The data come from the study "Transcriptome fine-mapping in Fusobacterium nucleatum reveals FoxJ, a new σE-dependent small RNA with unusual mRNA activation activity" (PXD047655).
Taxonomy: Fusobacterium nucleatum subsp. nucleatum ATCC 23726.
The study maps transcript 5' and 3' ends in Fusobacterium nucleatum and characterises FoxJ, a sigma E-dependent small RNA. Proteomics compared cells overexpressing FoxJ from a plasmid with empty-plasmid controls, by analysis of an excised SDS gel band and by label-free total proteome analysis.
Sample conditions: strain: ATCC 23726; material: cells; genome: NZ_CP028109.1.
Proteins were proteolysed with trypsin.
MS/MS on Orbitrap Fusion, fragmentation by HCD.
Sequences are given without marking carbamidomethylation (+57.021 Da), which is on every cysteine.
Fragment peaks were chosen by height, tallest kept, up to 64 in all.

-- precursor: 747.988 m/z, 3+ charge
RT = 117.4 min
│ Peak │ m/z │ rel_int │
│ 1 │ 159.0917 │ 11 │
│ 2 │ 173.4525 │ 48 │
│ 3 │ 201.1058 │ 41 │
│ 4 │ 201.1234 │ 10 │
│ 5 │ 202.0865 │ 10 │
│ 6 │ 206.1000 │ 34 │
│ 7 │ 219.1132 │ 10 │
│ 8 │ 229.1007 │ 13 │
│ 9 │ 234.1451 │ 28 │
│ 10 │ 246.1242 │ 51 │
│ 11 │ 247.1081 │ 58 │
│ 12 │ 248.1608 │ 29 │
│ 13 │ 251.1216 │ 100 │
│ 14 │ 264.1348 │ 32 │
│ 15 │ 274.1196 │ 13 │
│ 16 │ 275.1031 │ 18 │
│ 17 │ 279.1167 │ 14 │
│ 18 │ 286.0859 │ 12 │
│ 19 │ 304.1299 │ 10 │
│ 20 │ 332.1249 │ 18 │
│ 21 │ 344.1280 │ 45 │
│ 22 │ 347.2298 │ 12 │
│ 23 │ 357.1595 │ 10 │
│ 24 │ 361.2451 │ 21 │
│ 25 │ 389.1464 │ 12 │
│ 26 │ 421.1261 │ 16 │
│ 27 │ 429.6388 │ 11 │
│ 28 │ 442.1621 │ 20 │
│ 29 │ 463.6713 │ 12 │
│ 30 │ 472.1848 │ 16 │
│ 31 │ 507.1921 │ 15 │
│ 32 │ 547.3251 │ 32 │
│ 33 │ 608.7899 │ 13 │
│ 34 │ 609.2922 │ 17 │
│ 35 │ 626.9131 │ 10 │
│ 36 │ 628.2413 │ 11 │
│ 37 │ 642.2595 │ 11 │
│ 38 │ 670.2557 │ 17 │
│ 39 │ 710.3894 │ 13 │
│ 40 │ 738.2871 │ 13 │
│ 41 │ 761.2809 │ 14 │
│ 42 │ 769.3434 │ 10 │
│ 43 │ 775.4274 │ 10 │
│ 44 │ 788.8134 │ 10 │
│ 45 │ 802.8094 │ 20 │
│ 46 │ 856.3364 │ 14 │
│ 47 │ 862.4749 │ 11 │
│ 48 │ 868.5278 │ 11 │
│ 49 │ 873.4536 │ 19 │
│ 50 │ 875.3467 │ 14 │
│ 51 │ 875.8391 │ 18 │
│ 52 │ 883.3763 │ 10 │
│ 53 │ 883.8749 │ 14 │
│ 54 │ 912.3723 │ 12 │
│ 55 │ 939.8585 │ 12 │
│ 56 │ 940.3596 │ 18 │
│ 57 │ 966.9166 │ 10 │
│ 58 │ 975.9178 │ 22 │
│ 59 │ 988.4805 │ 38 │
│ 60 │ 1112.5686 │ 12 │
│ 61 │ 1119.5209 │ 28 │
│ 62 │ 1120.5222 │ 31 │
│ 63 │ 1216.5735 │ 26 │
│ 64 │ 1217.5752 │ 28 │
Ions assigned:
234.1451,y(2) +SK
347.2298,y(3) +L
775.4274,y(7)
883.3763,y(16)^2+
975.9178,y(19)^2+ +GGA
966.9166,y(19)-H2O^2+
274.1196,b(2)-H2O
275.1031,b(2)-NH3
332.1249,b(3)-NH3
389.1464,b(4)-NH3
264.1348,a(2)
883.8749,y(16)^2+ M+1
Matches:
- QYGGAGGDNLMYAMAVEELSK with a calcium ion in place of two protons (+37.947 Da); the site is not settled (low, 40%)